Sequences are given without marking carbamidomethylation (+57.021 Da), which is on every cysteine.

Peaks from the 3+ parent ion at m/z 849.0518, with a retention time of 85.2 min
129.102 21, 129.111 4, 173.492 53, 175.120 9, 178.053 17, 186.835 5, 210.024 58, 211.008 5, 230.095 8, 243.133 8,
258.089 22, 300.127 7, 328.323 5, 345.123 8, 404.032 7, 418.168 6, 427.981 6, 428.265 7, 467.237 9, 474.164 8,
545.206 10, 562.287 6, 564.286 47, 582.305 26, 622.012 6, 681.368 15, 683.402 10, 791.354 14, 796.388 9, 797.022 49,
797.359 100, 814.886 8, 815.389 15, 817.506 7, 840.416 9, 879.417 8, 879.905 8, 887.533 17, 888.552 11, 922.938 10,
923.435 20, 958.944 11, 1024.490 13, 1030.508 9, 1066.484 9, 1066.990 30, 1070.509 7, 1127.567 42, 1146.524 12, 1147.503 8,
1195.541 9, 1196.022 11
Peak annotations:
mz,ion
797.359,y21^3 iso1
797.022,y21^3
564.286,y9^2
1127.567,y9
582.305,y4
129.102,a2
923.435,y16^2 iso1
815.389,y14^2 iso1
681.368,y5
1146.524,y20^2
922.938,y16^2
545.206,int. PCSEA
1066.484,y19^2
796.388,y6
175.120,y1
467.237,y7^2
1030.508,y8
345.123,int. PCS
474.164,int. PCSE
814.886,y14^2
879.417,y15^2
243.133,y3^2
Candidates: {"GVPCSEASEGQTSQPPHDVPYFR": "near certain, 99%"}
Calculated monoisotopic mass: 2544.1340 Da | Mass error: -0.1 ppm | Explained intensity: 54% | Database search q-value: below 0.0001 | Protein: DLG associated protein 5 (Dlgap5, A0A0R4J0G7) | Taxon: Mus musculus | Precursor neutral mass: 2544.134 Da | Order not fixed by the main ion series: G1-V2, S5-A7, G10-Q14, Y21-F22

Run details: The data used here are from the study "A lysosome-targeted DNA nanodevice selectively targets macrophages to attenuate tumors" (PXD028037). Sample source (organism): Mus musculus. enzyme=trypsin. Run on Orbitrap Fusion Lumos, fragmented with HCD.